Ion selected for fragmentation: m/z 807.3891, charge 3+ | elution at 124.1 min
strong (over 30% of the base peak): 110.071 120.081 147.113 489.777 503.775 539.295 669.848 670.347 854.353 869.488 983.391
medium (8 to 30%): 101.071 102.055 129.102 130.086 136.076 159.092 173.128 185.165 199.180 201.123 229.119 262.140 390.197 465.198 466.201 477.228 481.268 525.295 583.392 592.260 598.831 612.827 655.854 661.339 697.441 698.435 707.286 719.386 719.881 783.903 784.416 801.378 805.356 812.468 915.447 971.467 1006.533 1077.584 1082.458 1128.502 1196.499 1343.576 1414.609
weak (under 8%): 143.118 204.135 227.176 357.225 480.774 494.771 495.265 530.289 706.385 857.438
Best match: SLRILNN[+0.9840]GHAFNVEFDDSQDK, probability 98%
PTMs: deamidation on N7 | Chemical formula: C104H158N30O37 | Theoretical neutral mass: 2419.1404 Da | Precursor mass error: +2.1 ppm | Explained intensity: 79% | Protein: Carbonic anhydrase 2 (CA2, P00918) | Organism: Homo sapiens | Residues whose order the peaks leave open: S1-L2
Interpreted peaks:
y1: 147.113
y2: 262.140
y3: 390.197
y4: 477.228
y5: 592.260
y6: 707.286
y7: 854.353
y8: 983.391
y9: 1082.458
y10: 1196.499
y11: 1343.576
y12: 1414.609
b2: 201.123
b3: 357.225
b5: 583.392
b6: 697.441
b7: 812.468
b8: 869.488
b9: 1006.533
b9++: 503.775
b10: 1077.584
b10++: 539.295
b11++: 612.827
b12++: 669.848
b13++: 719.386
b14++: 783.903
b15++: 857.438
y1-H2O: 129.102
y1-NH3: 130.086
b9-H2O++: 494.771
b9-NH3++: 495.265
b10-H2O++: 530.289
b12-NH3++: 661.339
a2: 173.128
parent-H2O+++: 801.378
internal IL-CO: 199.180
internal IL: 227.176
internal VE: 229.119
immonium Q: 101.071
immonium E: 102.055
immonium H: 110.071
immonium F: 120.081
b12++ isotope: 670.347
b13++ isotope: 719.881

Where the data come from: Source species: Homo sapiens. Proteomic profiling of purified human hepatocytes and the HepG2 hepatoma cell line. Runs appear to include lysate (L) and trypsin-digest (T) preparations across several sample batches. Sample details: method: Q Exactive, LC-MS/MS. The spectra were recorded with HCD fragmentation.